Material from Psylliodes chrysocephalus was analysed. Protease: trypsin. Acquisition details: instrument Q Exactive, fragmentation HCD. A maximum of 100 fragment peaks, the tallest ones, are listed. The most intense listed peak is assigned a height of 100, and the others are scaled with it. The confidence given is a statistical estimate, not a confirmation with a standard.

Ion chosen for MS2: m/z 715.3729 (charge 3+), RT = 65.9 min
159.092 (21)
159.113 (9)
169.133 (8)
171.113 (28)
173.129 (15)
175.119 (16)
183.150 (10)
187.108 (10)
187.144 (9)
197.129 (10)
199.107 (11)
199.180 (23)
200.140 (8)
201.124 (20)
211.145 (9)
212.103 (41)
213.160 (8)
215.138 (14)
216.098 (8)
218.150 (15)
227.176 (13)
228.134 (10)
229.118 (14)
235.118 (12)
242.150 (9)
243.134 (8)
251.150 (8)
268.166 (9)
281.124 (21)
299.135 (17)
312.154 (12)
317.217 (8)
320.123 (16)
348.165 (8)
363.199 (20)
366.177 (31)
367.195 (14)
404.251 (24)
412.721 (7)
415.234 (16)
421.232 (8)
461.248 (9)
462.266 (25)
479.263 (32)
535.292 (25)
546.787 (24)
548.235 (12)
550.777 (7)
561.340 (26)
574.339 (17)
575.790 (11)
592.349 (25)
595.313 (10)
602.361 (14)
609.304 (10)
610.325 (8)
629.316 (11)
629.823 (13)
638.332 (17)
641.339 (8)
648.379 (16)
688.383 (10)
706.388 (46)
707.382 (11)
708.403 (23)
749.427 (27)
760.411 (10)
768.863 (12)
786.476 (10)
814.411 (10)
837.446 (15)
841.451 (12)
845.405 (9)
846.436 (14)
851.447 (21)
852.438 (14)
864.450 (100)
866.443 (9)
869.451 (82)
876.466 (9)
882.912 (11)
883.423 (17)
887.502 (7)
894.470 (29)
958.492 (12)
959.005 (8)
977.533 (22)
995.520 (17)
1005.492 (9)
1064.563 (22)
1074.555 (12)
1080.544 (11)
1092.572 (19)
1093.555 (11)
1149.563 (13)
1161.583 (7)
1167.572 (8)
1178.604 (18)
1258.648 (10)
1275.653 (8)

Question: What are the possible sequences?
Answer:
  EVHLINYPNSIDTLMSVAK (0.99)

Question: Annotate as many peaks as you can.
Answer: 864.450 = y8, 869.451 = b7, 706.388 = b6, 212.103 = internal-PN, 479.263 = b4, 366.177 = b3, 171.113 = internal-VA, 749.427 = y7, 592.349 = b5, 535.292 = y5, 404.251 = y4, 199.180 = internal-LI-CO, 977.533 = y9, 1064.563 = y10, 281.124 = internal-PNS-H2O, 851.447 = b7-H2O, 201.124 = a2, 1178.604 = y11, 299.135 = internal-PNS, 638.332 = y12^2, 574.339 = b5-H2O, 648.379 = y6, 218.150 = y2, 846.436 = y8-H2O, 852.438 = b7-NH3, 215.138 = internal-TL, 229.118 = b2, 629.823 = y12-NH3^2, 227.176 = internal-LI, 1149.563 = b10-H2O, 958.492 = y17^2, 841.451 = a7, 575.790 = b10-NH3^2, 1080.544 = b9, 1258.648 = y12-NH3, 688.383 = b6-H2O, 187.108 = internal-SV, 197.129 = internal-TL-H2O, 228.134 = internal-IN, 187.144 = internal-TL-CO, 159.113 = y3^2, 461.248 = b4-H2O, 251.150 = internal-HL, 200.140 = y2-H2O, 348.165 = b3-H2O, 317.217 = y3, 1275.653 = y12, 1167.572 = b10, 1161.583 = y11-NH3

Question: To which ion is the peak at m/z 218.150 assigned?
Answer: The peak at m/z 218.150 belongs to y2, i.e. the last 2 residues (AK), charge 1+.

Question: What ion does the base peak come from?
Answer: That peak, m/z 864.450, is y8: the last 8 residues (DTLMSVAK), charge 1+.

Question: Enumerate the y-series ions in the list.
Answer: y2, y3, y4, y5, y6, y7, y8, y9, y10, y11, y12 and y17.